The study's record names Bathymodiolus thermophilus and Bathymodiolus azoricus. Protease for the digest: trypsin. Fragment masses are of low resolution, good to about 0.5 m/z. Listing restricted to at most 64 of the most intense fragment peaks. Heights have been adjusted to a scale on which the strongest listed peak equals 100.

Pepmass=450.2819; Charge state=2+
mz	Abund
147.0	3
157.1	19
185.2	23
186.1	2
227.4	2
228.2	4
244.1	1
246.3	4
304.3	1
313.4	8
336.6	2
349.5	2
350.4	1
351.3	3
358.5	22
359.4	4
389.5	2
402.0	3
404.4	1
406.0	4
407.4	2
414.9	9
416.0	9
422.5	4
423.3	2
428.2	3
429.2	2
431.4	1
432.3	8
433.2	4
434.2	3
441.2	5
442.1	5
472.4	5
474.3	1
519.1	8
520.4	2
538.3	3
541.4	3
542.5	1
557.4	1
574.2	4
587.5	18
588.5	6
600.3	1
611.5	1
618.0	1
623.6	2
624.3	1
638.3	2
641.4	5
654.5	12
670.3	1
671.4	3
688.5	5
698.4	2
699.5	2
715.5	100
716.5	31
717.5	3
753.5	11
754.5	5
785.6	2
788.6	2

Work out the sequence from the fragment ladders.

Precursor record: m/z 450.2819 | charge 2+ | neutral mass 898.549 Da.

From a start of water plus a proton (19.018), the y ions read from the C-terminal end:
y2 246.3: +227.3 = a gap that fits A + R, or K/Q + V, or L/I + N (order open)
y3 359.4: +113.1 = L/I
y4 472.4: +113.0 = L/I
y5 587.5: +115.1 = D
y6 715.5: +128.0 = K/Q
The whole peptide (MH+) lies 184.1 above the last y ion, matching a gap that fits A + L/I, or P + S (order open)

Starting from a proton (1.007), the b series reads from the N-terminus:
b2 185.2: +184.2 = a gap that fits A + L/I, or P + S (order open)
b3 313.4: +128.2 = K/Q
b4 428.2: +114.8 = D
b5 541.4: +113.2 = L/I
b6 654.5: +113.1 = L/I
b7 753.5: +99.0 = V
Subtract the last b ion from the whole peptide (MH+, less water): 128.0 = K/Q

Partial sequence: <184.2>(K/Q)DLLV(K/Q). L stands for leucine or isoleucine, which have the same mass.

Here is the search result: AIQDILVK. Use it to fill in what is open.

AI weighs 184.121, for the gap of 184.2.
The whole peptide comes to 898.549 Da, against 898.549 measured.

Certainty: 99%
Fragment annotation: 157.1: a2; 185.2: b2; 228.2: y2-H2O; 246.3: y2; 313.4: b3; 358.5: y6(2+); 359.4: y3; 414.9: y7(2+); 428.2: b4; 472.4: y4; 541.4: b5; 542.5: b5 M+1; 587.5: y5; 588.5: y5 M+1; 654.5: b6; 715.5: y6; 716.5: y6 M+1; 753.5: b7; 754.5: b7 M+1